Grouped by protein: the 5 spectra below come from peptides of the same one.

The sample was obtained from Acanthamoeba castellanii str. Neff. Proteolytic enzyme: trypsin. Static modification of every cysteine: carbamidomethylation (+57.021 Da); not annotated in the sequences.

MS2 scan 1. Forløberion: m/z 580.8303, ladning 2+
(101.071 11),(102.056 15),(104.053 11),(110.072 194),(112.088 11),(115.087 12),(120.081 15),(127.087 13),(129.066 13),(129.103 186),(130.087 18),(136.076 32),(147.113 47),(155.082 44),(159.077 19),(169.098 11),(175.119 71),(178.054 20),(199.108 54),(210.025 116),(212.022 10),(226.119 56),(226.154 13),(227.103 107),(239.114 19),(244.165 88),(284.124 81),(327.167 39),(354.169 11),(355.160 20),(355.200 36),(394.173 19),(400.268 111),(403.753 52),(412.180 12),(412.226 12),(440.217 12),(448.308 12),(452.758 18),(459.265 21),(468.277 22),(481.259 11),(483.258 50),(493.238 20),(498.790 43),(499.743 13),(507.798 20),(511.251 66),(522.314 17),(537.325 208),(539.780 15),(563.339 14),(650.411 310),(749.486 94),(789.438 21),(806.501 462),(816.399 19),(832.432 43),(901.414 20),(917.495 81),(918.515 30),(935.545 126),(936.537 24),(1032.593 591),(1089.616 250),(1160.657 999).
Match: AGPEGVIHRPK
P(correct): 0.99
Also possible: none found
Peak annotations:
1160.657,parent
1032.593,y9
806.501,y7
650.411,y5
1089.616,y10
537.325,y4
110.072,immonium H
129.103,y1-H2O
935.545,y8
400.268,y3
227.103,internal PE
749.486,y6
244.165,y2
917.495,b9
284.124,internal GPE
511.251,b6
226.119,b3
199.108,internal PE-CO
403.753,y7++
483.258,a6
147.113,y1
155.082,internal GP
327.167,a4
918.515,y8-NH3
468.277,y8++
459.265,y8-H2O++
493.238,b6-H2O
507.798,y9-H2O++
355.160,b4
394.173,b5-H2O
130.087,y1-NH3
102.056,immonium E
226.154,y2-H2O
129.066,b2
127.087,internal GP-CO
412.180,b5
112.088,immonium R-NH3
101.071,a2

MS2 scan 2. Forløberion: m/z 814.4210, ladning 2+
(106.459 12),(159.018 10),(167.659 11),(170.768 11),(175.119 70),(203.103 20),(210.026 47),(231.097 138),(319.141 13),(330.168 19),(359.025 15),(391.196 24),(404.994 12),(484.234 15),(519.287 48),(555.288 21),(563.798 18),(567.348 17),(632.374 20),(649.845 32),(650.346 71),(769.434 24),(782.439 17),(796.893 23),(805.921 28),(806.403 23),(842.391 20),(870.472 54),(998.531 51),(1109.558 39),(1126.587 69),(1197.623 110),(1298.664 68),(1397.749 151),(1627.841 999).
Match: TEVTAQQTHLKTDR
P(correct): 0.99
Also possible: none found
Peak annotations:
1627.841,parent
1397.749,y12
231.097,b2
1197.623,y10
175.119,y1
1126.587,y9
1298.664,y11
870.472,y7
998.531,y8
519.287,y4
1109.558,b10
649.845,y11++
805.921,parent-NH3++
391.196,y3
769.434,y6
555.288,b10++
842.391,b8-NH3
203.103,a2
632.374,y5
330.168,b3
563.798,y9++
484.234,b5-H2O

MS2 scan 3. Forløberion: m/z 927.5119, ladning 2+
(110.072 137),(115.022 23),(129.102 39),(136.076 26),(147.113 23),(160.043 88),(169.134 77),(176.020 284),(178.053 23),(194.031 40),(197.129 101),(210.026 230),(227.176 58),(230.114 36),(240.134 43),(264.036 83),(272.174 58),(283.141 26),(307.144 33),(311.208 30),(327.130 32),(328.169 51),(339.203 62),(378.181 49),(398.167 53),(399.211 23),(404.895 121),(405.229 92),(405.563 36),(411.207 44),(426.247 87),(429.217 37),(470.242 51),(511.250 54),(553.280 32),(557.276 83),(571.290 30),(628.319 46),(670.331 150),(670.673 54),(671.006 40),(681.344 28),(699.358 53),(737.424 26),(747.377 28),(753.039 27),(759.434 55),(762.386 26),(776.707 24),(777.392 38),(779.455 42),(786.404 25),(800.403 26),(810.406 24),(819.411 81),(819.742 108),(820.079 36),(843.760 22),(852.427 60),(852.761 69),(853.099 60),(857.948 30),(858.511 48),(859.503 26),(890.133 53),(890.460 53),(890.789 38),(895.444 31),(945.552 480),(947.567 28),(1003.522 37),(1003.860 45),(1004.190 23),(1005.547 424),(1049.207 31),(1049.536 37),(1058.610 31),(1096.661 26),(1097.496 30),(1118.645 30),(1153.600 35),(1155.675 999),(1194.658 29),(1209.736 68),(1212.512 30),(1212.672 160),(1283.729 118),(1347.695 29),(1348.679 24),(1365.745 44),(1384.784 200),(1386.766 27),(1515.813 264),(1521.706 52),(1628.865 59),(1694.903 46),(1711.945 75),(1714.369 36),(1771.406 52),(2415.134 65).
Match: AAPVMTQPTVVATTTLPR
P(correct): 0.99
Also possible: none found
Peak annotations:
1155.675,y11
1515.813,y14
1384.784,y13
1283.729,y12
557.276,internal PVMTQ
1711.945,y16
339.203,b4
272.174,y2
759.434,y7
699.358,b7
328.169,internal PVM
470.242,b5
858.511,y8
1694.903,y16-NH3
240.134,b3
429.217,internal PVMT
553.280,b6-H2O
1058.610,y10
571.290,b6
311.208,a4
681.344,b7-H2O

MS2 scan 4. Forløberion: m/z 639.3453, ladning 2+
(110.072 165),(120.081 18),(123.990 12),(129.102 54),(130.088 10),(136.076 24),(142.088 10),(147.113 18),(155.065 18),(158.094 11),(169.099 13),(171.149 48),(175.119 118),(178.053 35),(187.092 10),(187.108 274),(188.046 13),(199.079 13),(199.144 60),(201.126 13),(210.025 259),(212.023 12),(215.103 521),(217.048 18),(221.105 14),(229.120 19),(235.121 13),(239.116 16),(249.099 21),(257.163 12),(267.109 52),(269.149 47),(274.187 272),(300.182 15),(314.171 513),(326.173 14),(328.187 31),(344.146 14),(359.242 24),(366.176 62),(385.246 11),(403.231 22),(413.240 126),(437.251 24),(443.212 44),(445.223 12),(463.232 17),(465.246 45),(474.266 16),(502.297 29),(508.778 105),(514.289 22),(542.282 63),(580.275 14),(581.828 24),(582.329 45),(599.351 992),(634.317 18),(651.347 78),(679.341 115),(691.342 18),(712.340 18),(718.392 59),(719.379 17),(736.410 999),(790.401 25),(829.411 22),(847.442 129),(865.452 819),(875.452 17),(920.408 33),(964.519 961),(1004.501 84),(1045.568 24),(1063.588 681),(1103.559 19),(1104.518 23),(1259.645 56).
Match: DVVVEHPVEVR
P(correct): 0.99
Also possible: none found
Peak annotations:
736.410,y6
599.351,y5
964.519,y8
865.452,y7
1063.588,y9
215.103,b2
314.171,b3
187.108,a2
274.187,y2
110.072,immonium H
847.442,y7-H2O
413.240,b4
175.119,y1
679.341,b6
1004.501,b9
651.347,a6
542.282,b5
366.176,internal VEH
199.144,internal VV
718.392,y6-H2O
267.109,internal EH
171.149,internal VV-CO
465.246,internal VVEH
582.329,y5-NH3
328.187,internal VVE
502.297,y4
581.828,y10++
403.231,y3
514.289,a5
249.099,internal EH-H2O
229.120,internal VE
463.232,internal VEHP
719.379,y6-NH3
300.182,y5++
326.173,internal PVE
235.121,internal HP
257.163,y2-NH3
158.094,y1-NH3
385.246,a4

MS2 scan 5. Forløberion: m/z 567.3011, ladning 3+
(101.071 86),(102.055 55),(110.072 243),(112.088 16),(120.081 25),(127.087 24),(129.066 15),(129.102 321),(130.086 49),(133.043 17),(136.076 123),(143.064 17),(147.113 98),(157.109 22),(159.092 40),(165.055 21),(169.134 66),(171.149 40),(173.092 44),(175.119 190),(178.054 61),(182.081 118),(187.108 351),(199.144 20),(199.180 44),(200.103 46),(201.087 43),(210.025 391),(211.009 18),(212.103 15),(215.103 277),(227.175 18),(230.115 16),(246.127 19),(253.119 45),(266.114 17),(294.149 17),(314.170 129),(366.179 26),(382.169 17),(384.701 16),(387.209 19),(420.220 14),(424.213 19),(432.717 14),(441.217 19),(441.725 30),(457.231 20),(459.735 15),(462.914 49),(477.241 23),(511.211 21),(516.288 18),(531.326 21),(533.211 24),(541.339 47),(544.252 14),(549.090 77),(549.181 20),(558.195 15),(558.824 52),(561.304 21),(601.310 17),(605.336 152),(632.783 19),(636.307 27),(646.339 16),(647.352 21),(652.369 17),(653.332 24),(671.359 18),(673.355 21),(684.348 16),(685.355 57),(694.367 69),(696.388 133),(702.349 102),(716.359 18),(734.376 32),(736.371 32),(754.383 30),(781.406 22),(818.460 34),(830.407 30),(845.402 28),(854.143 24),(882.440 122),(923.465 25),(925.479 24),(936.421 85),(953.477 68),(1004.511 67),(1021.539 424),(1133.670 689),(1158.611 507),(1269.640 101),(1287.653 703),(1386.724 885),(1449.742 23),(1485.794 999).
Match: DVVVEHPVEVRHER
P(correct): 0.99
Also possible: none found
Peak annotations:
1485.794,y12
1386.724,y11
1287.653,y10
1158.611,y9
187.108,a2
215.103,b2
110.072,immonium H
175.119,y1
696.388,y5
314.170,b3
1269.640,y10-H2O
1004.511,b9
685.355,y11-NH3++
102.055,immonium E
462.914,y11+++
171.149,internal VV-CO
754.383,b13-H2O++
366.179,internal VEH
157.109,y1-H2O
561.304,parent-H2O+++
199.144,internal VV
441.217,y3
112.088,immonium R-NH3

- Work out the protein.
  Uncharacterized protein (ACA1_296050, L8HLH1).

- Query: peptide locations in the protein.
  DVVVEHPVEVR (230-240), DVVVEHPVEVRHER (230-243), TEVTAQQTHLKTDR (262-275), AGPEGVIHRPK (298-308), AAPVMTQPTVVATTTLPR (377-394).

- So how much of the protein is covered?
  Out of 508 residues, 57; that is 11%.